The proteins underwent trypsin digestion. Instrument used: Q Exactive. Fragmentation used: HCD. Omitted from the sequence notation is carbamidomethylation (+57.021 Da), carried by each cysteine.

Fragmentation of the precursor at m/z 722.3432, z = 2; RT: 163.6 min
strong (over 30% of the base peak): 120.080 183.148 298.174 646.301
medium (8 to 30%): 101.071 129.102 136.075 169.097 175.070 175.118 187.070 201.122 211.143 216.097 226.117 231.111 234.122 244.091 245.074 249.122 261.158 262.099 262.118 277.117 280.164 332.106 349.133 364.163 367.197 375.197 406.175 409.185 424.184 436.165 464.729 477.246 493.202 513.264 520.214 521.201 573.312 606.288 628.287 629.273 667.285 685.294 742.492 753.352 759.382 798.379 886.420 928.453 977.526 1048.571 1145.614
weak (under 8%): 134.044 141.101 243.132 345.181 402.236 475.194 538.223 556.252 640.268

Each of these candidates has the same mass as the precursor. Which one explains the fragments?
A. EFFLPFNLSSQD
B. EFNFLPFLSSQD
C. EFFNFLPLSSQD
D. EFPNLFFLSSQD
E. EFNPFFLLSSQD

Option C. Matching the b and y ions to the spectrum gives 6 for A, 6 for B, 11 for C, 5 for D and 5 for E.

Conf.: 0.99
Fragment annotation:
mz,ion
134.044,y1
262.099,y2
349.133,y3
436.165,y4
646.301,y6
759.382,y7
277.117,b2
424.184,b3
538.223,b4
685.294,b5
798.379,b6
244.091,y2-H2O
245.074,y2-NH3
332.106,y3-NH3
628.287,y6-H2O
629.273,y6-NH3
406.175,b3-H2O
520.214,b4-H2O
521.201,b4-NH3
667.285,b5-H2O
249.122,a2
175.070,int SS
183.148,int LP-CO
201.122,int LS
211.143,int LP
216.097,int SQ
234.122,int FN-CO
261.158,int FL
262.118,int FN
280.164,int PLS-H2O
298.174,int PLS
409.185,int FFN
513.264,int PLSSQ
556.252,int FFNF
101.071,imm Q
120.080,imm F